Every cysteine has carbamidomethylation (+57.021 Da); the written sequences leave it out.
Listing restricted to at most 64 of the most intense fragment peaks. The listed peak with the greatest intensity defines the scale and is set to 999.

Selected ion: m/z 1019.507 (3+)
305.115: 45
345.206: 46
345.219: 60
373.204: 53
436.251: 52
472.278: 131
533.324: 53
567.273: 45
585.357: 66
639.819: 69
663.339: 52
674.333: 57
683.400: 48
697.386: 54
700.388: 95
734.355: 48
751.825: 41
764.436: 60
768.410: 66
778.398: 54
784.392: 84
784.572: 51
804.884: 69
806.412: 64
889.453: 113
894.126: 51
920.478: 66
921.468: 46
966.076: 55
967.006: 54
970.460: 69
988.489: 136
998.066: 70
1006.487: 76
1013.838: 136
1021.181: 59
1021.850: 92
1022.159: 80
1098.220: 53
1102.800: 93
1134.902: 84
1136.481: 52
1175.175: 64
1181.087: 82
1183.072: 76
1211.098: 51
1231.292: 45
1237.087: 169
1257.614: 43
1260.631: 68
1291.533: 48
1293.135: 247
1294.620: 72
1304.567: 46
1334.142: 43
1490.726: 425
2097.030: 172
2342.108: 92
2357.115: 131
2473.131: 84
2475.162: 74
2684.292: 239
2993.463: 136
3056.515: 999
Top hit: TTGIVLDSGDGVTHNVPIYEGYALP(ox)HAIM, 80%
Neutral mass: 3055.499 Da
Fragment assignments: b4 at 373.204, b5 at 472.278, b6 at 585.357, b7 at 700.388, b15++ at 734.355, y7 at 768.410, y9 at 988.489, precursor-NH3+++ at 1013.838, y24++ at 1293.135, y25-NH3++ at 1334.142, y13 at 1490.726, b23-H2O at 2342.108, y22 at 2357.115, y25 at 2684.292

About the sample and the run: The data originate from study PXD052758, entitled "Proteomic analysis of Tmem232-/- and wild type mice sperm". The biological source of the sample is Mus musculus. The sample: material: sperm from caudal epididymis; time: 8 weeks old; multiplexed genotypes: Tmem232 knockout and wild type. The protease used was trypsin. The instrument used was timsTOF Pro. Multiply charged fragments may be listed at their singly charged m/z, since the data were charge-deconvoluted.